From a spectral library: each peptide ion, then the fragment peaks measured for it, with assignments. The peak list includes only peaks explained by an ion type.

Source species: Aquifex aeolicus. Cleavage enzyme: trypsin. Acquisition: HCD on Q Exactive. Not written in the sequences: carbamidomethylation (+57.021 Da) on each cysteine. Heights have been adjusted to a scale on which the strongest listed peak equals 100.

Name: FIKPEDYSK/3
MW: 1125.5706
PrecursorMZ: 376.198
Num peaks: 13
186.124 29 b3-H2O++
233.165 39 a2
234.145 10 y2
342.130 14 int. PED
369.670 11 y6++
397.210 14 y3
425.205 14 y7-NH3++
433.716 32 y7++
512.236 11 y4
623.267 7 y5-H2O
641.279 9 y5
720.325 9 y6-H2O
738.331 100 y6
Est. probability: 0.99